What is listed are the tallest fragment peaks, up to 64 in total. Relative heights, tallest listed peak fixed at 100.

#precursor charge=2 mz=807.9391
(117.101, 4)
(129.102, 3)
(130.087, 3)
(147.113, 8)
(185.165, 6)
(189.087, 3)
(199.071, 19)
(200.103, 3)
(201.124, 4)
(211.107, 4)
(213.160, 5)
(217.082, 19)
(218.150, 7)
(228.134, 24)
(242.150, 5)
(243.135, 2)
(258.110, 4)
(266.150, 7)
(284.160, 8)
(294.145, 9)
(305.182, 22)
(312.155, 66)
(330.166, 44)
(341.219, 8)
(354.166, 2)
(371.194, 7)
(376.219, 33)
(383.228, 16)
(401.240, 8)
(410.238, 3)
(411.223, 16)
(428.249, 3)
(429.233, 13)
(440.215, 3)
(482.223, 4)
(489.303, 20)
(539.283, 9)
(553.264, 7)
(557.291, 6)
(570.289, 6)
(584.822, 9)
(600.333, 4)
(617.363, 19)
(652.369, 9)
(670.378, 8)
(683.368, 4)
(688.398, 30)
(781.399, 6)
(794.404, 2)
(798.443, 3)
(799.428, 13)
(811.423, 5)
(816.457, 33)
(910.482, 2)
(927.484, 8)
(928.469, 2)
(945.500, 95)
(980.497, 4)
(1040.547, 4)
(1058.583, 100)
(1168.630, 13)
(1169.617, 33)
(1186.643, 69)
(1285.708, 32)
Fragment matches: [(147.11, "y(1)"), (218.15, "y(2)"), (305.18, "y(3)"), (376.22, "y(4)"), (489.30, "y(5)"), (617.36, "y(6)"), (688.40, "y(7)"), (816.46, "y(8)"), (945.50, "y(9)"), (1058.58, "y(10)"), (1186.64, "y(11)"), (1285.71, "y(12)"), (217.08, "b(2)"), (330.17, "b(3)"), (429.23, "b(4)"), (557.29, "b(5)"), (670.38, "b(6)"), (927.48, "b(8)"), (129.10, "y(1)-H2O"), (130.09, "y(1)-NH3"), (201.12, "y(2)-NH3"), (600.33, "y(6)-NH3"), (798.44, "y(8)-H2O"), (928.47, "y(9)-NH3"), (1168.63, "y(11)-H2O"), (1169.62, "y(11)-NH3"), (584.82, "y(11)-H2O++"), (199.07, "b(2)-H2O"), (312.16, "b(3)-H2O"), (411.22, "b(4)-H2O"), (539.28, "b(5)-H2O"), (652.37, "b(6)-H2O"), (980.50, "b(9)-H2O"), (189.09, "a(2)"), (401.24, "a(4)"), (185.17, "int. IV-CO"), (200.10, "int. QA"), (213.16, "int. IV"), (228.13, "int. VQ"), (242.15, "int. QL"), (243.14, "int. LE"), (258.11, "int. EQ"), (341.22, "int. IVQ"), (371.19, "int. QLE"), (428.25, "int. SIVQ")]
Peptide matches:
1. ESIVQLEQAQIASAK: 99%
Mods: none; Precursor mass error: +0.7 ppm; Share of listed intensity explained: 89%; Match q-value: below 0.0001; From protein: PX domain-containing protein (SMACR_00076, A0A8S8ZIT5); Protein's organism: Sordaria macrospora; Residues the ladder does not order: E1-S2

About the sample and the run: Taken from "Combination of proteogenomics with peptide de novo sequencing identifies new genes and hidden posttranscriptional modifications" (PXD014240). The sample was prepared from Sordaria macrospora. Sample details: strain: R19027 (wild type); genotype: wild type; genome: PRJNA391581; material: mycelium; time: 7 days; medium: BMM liquid medium; method: trypsin digestion, pH 8. The proteins had been digested by trypsin.